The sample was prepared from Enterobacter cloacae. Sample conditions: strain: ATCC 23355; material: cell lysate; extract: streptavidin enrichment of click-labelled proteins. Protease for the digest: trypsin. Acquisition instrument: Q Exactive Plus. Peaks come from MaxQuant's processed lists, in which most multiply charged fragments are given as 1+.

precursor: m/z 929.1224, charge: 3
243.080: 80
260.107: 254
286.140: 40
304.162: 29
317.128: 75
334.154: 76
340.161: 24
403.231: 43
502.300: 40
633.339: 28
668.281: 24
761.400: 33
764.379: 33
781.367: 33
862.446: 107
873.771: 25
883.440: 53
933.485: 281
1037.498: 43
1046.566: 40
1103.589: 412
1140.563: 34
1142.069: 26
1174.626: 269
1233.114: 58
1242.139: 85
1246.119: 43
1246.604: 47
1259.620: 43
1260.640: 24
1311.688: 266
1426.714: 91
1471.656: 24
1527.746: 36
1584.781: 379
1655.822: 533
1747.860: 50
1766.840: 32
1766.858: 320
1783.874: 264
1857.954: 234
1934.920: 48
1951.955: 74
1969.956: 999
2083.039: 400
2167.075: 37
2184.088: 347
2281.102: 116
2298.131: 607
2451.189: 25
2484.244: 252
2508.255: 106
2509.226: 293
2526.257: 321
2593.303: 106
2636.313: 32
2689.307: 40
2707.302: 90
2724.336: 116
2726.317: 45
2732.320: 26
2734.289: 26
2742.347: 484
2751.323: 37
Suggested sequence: MQGK(carb)NTLWQAGTDHAGIATQMVVER (0.90)
PTMs: carbamylation on K4; Calculated monoisotopic mass: 2784.3436 Da; Share of listed intensity explained: 76%; Bond coverage: 22 of 24; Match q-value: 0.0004; Protein: Valine--tRNA ligase (valS, A0AA42UA82); Protein positions: 68-92; Order not shown by the fragments: M1-Q2, E24-R25
Fragment ions: 304.162: y2, 403.231: y3, 502.300: y4, 633.339: y5, 761.400: y6, 862.446: y7, 933.485: y8, 1046.566: y9, 1103.589: y10, 1174.626: y11, 1311.688: y12, 1426.714: y13, 764.379: y14++, 1584.781: y15, 1655.822: y16, 1783.874: y17, 1969.956: y18, 2083.039: y19, 2184.088: y20, 2298.131: y21, 2526.257: y23, 260.107: b2, 317.128: b3, 1766.858: y17-NH3, 883.440: y17-H2O++, 1951.955: y18-H2O, 2167.075: y20-NH3, 2281.102: y21-NH3, 1140.563: y21-H2O++, 2508.255: y23-H2O, 2509.226: y23-NH3, 2636.313: y24-H2O, 243.080: b2-NH3